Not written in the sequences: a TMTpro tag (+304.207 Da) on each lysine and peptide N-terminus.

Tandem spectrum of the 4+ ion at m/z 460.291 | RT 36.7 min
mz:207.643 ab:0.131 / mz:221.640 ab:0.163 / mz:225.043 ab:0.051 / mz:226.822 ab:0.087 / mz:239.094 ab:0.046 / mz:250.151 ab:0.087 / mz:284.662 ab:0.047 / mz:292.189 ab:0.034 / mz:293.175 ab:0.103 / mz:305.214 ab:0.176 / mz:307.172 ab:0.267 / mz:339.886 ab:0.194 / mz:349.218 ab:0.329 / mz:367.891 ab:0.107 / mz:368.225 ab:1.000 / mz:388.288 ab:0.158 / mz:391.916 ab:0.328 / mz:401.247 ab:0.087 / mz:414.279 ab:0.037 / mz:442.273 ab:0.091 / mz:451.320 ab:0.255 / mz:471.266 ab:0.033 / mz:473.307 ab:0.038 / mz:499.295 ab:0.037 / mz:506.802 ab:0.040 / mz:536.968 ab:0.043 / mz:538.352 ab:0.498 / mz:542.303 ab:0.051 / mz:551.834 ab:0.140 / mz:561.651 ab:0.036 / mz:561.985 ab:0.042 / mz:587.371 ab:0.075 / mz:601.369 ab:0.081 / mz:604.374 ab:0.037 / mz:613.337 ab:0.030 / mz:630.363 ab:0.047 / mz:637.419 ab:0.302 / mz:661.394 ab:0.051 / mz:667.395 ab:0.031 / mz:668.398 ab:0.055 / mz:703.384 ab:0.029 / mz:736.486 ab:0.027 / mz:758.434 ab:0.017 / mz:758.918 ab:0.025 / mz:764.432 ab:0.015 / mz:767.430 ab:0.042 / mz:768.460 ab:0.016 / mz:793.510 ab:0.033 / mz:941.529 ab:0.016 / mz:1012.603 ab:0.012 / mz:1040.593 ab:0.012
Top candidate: HGNKGVVSK
Est. probability: 0.99
Mods: only the fixed ones | Chemical formula: C63[13C]21H143N17[15N]6O21 | Matched intensity: 66% | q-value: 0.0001 | Source protein: DNA-directed RNA polymerase subunit beta (rpoB, Q6MJ09) | Residues the ladder does not order: none
Fragment ions: 451.320 y1, 538.352 y2, 637.419 y3, 736.486 y4, 793.510 y5, 442.273 b1, 221.640 b1++, 499.295 b2, 250.151 b2++, 613.337 b3, 307.172 b3++, 349.218 b4+++, 551.834 b5++, 368.225 b5+++, 601.369 b6++, 401.247 b6+++, 414.279 a1, 604.374 internal GNK, 661.394 internal GNKG, 305.214 whole tag

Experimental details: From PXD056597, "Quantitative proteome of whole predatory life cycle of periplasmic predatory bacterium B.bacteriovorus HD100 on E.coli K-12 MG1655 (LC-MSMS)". Species sampled: Bdellovibrio bacteriovorus HD100. Experimental condition: strain: HD100 and K-12 MG1655; material: cell pellet; genotype: wild type; medium: Ca/HEPES buffer. Protease: trypsin. Recorded on Orbitrap Fusion Lumos.